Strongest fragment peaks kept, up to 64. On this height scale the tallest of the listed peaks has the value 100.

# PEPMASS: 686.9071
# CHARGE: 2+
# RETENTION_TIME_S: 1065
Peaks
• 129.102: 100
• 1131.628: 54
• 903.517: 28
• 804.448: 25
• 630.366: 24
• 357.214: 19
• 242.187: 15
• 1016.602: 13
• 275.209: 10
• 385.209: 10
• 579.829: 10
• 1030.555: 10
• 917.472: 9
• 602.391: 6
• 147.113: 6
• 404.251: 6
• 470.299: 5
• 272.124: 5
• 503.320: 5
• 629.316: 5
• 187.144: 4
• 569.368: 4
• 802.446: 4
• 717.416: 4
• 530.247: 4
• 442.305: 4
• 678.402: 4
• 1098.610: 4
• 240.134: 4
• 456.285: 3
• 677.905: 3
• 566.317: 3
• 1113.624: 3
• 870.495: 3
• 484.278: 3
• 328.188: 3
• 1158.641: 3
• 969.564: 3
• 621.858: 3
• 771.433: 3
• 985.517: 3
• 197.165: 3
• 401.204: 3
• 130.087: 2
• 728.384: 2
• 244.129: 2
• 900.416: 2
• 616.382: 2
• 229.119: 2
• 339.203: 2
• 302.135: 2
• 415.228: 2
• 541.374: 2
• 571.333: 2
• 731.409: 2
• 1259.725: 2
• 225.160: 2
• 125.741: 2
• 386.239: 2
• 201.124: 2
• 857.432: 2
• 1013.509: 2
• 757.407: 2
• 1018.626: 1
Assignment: IKDIVSDVVEKK (99%)
Mods: none
Elemental formula: C61H109N15O20
Mass error: +1.7 ppm
Bond coverage: 11 of 11
Precursor neutral mass: 1371.800 Da
Residues the ladder does not order: none
Assignments:
  147.113 y1
  275.209 y2
  404.251 y3
  503.320 y4
  602.391 y5
  717.416 y6
  804.448 y7
  903.517 y8
  1016.602 y9
  1131.628 y10
  566.317 y10^2
  1259.725 y11
  630.366 y11^2
  242.187 b2
  357.214 b3
  470.299 b4
  569.368 b5
  771.433 b7
  870.495 b8
  969.564 b9
  1098.610 b10
  129.102 y1-18
  130.087 y1-17
  386.239 y3-18
  1113.624 y10-18
  621.858 y11-17^2
  225.160 b2-17
  339.203 b3-18
  442.305 a4
  541.374 a5
  677.905 precursor-18^2
  201.124 int. DI-28
  229.119 int. DI
  244.129 int. KD
  302.135 int. VSD
  328.188 int. DIV
  401.204 int. VSDV
  456.285 int. KDIV
  678.402 precursor-18^2 M+1
Looks chimeric with: TLKLDADLERAK [z=2] - y5 616.382, y6 731.409, b7 757.407, y7 802.446, y8 917.472, y9 1030.555

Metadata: The study covers Nitratidesulfovibrio vulgaris str. Hildenborough and Methanococcus maripaludis S2. Sample conditions: treatment: monoculture; material: whole cells; medium: CCMA medium, anaerobic, 37 °C; time: stationary phase. Proteins were digested with trypsin. Acquisition: HCD on Orbitrap Exploris 480.